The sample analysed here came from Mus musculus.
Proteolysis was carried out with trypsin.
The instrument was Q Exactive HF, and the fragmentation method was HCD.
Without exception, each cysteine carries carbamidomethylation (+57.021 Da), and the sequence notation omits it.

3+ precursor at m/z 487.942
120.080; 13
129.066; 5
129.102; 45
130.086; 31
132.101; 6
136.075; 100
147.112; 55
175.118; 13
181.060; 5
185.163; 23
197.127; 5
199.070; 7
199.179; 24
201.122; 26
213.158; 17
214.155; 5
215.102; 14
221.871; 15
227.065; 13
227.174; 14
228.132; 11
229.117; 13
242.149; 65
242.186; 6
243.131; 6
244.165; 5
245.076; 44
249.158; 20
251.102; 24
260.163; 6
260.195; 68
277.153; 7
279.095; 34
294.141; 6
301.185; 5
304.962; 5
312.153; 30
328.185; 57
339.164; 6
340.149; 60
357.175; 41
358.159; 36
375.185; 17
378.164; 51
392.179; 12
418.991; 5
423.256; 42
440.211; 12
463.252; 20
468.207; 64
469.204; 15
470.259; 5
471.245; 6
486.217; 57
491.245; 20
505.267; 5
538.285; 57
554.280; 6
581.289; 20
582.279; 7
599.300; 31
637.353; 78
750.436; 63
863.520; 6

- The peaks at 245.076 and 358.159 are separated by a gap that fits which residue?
  Gap: 113.083 | Match: leucine or isoleucine (L/I) | Residue mass: 113.084

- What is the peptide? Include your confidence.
  EDLQILIVDYLK
Match probability: 99%
Also possible: none found

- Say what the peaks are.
  129.102 [y1-H2O] | 130.086 [y1-NH3] | 136.075 [imm Y] | 147.112 [y1] | 185.163 [int. IV-CO] | 199.179 [int. IL-CO] | 201.122 [int. DL-CO] | 213.158 [int. IV] | 214.155 [int. LQ-CO] | 215.102 [int. VD] | 227.065 [b2-H2O] | 227.174 [int. IL] | 229.117 [int. DL] | 242.149 [int. LQ] | 242.186 [y2-H2O] | 245.076 [b2] | 249.158 [int. YL-CO] | 251.102 [int. DY-CO] | 260.195 [y2] | 277.153 [int. YL] | 279.095 [int. DY] | 328.185 [int. IVD] | 340.149 [b3-H2O] | 357.175 [int. DLQ] | 358.159 [b3] | 378.164 [int. VDY] | 392.179 [int. DYL] | 423.256 [y3] | 468.207 [b4-H2O] | 470.259 [int. DLQI] | 486.217 [b4] | 491.245 [int. IVDY] | 538.285 [y4] | 581.289 [b5-H2O] | 582.279 [b5-NH3] | 599.300 [b5] | 637.353 [y5] | 750.436 [y6] | 863.520 [y7]

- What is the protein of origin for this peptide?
  Midasin (Mdn1, A2ANY6), residues 910 to 921.